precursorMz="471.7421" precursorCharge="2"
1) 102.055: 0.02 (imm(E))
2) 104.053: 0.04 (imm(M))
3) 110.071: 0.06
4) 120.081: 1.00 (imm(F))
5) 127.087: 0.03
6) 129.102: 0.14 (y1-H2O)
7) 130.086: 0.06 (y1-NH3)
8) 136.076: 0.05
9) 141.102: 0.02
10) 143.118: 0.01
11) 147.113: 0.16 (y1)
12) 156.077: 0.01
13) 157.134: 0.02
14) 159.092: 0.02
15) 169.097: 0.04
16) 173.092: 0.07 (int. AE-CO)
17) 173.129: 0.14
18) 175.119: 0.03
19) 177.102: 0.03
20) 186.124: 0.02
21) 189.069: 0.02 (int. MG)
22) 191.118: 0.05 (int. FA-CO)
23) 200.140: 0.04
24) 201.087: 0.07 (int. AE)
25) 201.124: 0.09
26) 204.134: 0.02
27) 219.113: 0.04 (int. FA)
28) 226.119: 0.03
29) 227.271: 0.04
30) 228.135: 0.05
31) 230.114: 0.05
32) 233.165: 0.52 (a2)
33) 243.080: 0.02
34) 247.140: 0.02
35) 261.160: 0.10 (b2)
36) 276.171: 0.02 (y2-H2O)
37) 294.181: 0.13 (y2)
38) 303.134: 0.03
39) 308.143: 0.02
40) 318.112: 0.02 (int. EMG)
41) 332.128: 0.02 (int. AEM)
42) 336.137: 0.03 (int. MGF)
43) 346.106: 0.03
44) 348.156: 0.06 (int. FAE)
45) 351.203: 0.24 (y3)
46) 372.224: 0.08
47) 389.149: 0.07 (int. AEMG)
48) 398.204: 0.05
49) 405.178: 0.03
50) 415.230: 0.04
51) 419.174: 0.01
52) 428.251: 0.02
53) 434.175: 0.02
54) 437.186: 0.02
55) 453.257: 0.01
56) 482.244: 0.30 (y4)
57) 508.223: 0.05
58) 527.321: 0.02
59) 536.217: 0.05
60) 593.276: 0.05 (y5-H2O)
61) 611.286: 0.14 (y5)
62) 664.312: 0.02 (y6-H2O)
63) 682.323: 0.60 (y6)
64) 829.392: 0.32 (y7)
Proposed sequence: LFAEMGFK [99%]
Modified residues: none
Elemental formula: C45H67N9O11S
Intensity explained: 77%
Bond coverage: 7 of 7

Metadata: Protease: trypsin. The peptide ions were fragmented by HCD.